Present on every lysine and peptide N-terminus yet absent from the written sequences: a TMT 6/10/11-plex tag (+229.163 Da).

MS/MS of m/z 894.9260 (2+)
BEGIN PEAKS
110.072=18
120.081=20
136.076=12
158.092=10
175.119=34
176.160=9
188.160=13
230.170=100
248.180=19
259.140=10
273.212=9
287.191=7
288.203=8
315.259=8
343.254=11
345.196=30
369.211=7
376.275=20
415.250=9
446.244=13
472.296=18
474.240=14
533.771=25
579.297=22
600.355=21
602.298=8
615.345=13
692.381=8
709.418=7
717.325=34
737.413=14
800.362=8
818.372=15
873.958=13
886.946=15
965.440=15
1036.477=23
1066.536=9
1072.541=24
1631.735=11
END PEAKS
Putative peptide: DEQDTFAINSYTR 99%
Modifications: only the fixed ones | Chemical formula: C74[13C]4H118N19[15N]O28 | Calculated mass: 1787.8529 Da | Precursor mass error: -8.6 ppm | Matched intensity: 54% | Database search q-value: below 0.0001 | Taxon: Equus caballus | Order taken from the database: I8-T12
Fragment assignments: [(120.08, "imm(F)"), (136.08, "imm(Y)"), (158.09, "y1-NH3"), (175.12, "y1"), (230.17, "whole tag"), (259.14, "y2-NH3"), (345.20, "b1"), (446.24, "a2"), (474.24, "b2"), (602.30, "b3"), (717.33, "b4"), (800.36, "b5-H2O"), (818.37, "b5"), (965.44, "b6"), (1036.48, "b7"), (1072.54, "y9")]

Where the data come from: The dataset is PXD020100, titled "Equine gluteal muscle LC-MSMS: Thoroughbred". Organism of origin: Equus caballus. The sample: strain: Thoroughbred; material: gluteus medius muscle; mixed groups: 5 RER-susceptible and 5 control horses in one TMT11 multiplex. Proteins were cut into peptides with trypsin. Recorded on Q Exactive HF.